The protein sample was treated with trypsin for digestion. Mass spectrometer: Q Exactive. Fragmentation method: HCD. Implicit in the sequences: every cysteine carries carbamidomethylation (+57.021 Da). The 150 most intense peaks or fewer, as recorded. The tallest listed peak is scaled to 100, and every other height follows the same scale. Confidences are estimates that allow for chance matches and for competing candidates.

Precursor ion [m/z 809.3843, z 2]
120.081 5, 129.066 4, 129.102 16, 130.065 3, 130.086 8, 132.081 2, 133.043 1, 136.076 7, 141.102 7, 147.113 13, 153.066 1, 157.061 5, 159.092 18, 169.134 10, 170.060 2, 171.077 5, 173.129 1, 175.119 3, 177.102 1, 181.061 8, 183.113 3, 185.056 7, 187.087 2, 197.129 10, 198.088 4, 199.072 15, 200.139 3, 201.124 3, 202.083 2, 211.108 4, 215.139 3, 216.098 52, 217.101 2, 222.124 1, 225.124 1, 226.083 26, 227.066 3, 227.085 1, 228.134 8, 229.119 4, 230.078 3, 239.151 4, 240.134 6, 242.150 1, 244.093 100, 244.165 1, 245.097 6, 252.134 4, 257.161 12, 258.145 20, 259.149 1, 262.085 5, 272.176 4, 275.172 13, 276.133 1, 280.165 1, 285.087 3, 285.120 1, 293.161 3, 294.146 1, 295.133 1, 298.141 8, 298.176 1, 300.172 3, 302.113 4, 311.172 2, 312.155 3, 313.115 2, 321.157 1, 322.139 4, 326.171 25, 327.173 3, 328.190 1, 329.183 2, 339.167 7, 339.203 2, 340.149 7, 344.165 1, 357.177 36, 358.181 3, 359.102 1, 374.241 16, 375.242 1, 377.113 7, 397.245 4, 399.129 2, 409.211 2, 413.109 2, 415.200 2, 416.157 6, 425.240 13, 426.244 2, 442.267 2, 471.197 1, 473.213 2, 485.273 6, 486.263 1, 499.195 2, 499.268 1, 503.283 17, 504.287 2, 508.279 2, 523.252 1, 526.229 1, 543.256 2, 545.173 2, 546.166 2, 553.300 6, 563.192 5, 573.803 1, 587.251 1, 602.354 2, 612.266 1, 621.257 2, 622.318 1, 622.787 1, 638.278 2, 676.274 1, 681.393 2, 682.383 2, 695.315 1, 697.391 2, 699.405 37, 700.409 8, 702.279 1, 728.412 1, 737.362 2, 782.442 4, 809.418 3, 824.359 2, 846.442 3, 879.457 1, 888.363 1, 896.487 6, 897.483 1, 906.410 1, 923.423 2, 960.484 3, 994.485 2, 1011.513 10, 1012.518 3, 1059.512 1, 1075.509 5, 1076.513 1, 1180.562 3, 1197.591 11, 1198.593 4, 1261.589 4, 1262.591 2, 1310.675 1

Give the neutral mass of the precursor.
Computed: 1616.754 Da. Method: (m/z − 1.00728) × 2.

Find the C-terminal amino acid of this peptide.
Lysine [K].

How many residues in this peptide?
13 residues long.

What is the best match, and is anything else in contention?
NEIWDNM[Oxidation]PVEVQK - 99%

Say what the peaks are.
y1-H2O: 129.102
y1-NH3: 130.086
y1: 147.113
imm(W): 159.092
int(PV-CO): 169.134
int(PV): 197.129
int(VQ-CO): 200.139
int(VE-CO): 201.124
int(DN-CO): 202.083
int(VE-H2O): 211.108
a2: 216.098
int(M[Oxidation]P-CO): 217.101
b2-H2O: 226.083
b2-NH3: 227.066
b2-H2O M+1: 227.085
int(VQ): 228.134
int(VE): 229.119
int(DN): 230.078
b2: 244.093
int(M[Oxidation]P): 245.097
y2-H2O: 257.161
y2-NH3: 258.145
y2-NH3 M+1: 259.149
int(NM[Oxidation]): 262.085
int(IW-CO): 272.176
y2: 275.172
int(IW): 300.172
int(WD): 302.113
int(PVE): 326.171
int(PVE) M+1: 327.173
a3: 329.183
b3-H2O: 339.167
b3-NH3: 340.149
int(M[Oxidation]PV): 344.165
b3: 357.177
b3 M+1: 358.181
y3: 374.241
y3 M+1: 375.242
int(DNM[Oxidation]): 377.113
int(IWD): 415.200
int(WDN): 416.157
int(PVEV): 425.240
int(PVEV) M+1: 426.244
y4-H2O: 485.273
y4: 503.283
y4 M+1: 504.287
b4-NH3: 526.229
b4: 543.256
int(PVEVQ): 553.300
int(WDNM[Oxidation]): 563.192
y5: 602.354
y10-NH3 2+: 622.787
y6-H2O: 681.393
y6-NH3: 682.383
y6: 699.405
y6 M+1: 700.409
y7-CH4SO: 782.442
y7: 846.442
y8-CH4SO: 896.487
y8-CH4SO M+1: 897.483
y8: 960.484
y9-CH4SO: 1011.513
y9-CH4SO M+1: 1012.518
y9: 1075.509
y9 M+1: 1076.513
y10-CH4SO: 1197.591
y10-CH4SO M+1: 1198.593
y10: 1261.589
y10 M+1: 1262.591
y11-CH4SO: 1310.675

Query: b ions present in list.
b2, b3 and b4.

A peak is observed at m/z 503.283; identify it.
The peak at m/z 503.283 is assigned to y4, which represents the last 4 residues (EVQK), charge 1+.

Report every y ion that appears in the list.
y1, y2, y3, y4, y5, y6, y7, y8, y9 and y10.